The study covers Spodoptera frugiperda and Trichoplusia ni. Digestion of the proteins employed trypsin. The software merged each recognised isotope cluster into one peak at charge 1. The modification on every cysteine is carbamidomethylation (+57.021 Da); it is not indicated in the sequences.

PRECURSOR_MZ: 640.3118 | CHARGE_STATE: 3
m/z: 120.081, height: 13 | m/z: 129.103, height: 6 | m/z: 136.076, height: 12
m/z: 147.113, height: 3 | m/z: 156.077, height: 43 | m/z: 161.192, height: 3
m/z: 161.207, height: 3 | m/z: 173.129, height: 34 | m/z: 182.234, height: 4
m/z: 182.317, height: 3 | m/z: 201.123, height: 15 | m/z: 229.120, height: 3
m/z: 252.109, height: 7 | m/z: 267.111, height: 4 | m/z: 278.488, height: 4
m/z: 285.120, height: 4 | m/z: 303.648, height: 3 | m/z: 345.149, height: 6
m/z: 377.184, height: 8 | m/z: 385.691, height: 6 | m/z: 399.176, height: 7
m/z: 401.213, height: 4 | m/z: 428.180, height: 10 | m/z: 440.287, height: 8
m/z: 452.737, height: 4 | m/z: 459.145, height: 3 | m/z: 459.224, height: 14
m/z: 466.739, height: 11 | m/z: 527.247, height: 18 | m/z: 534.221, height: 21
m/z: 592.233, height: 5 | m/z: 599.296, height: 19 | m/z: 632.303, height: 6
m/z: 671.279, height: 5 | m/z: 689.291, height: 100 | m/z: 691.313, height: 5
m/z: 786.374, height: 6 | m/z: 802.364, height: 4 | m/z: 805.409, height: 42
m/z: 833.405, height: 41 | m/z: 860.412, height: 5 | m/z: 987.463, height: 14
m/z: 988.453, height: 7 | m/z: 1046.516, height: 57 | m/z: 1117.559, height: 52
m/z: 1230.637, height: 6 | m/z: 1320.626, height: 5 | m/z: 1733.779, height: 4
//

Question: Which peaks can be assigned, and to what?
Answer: 156.077 is y1, 285.120 is y2, 592.233 is y5, 689.291 is y6, 345.149 is y6++, 802.364 is y7, 987.463 is y9, 1320.626 is y12, 786.374 is y14++, 201.123 is b2, 599.296 is b5, 833.405 is b7, 466.739 is b8++, 1046.516 is b9, 1117.559 is b10, 1230.637 is b11, 267.111 is y2-H2O, 671.279 is y6-H2O, 173.129 is a2, 805.409 is a7, 252.109 is internal-HN, 399.176 is internal-FHN, 534.221 is internal-PSGYE, 120.081 is imm(F), 136.076 is imm(Y)

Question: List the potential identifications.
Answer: SLFHNPHVNALPSGYEH (0.99)

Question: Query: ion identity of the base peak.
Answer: mz=689.291; ion=y6; description=the last 6 residues (PSGYEH), charge 1+

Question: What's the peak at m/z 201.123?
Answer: The peak at m/z 201.123 belongs to b2, i.e. the first 2 residues (SL), charge 1+.

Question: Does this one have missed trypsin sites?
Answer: Zero missed sites.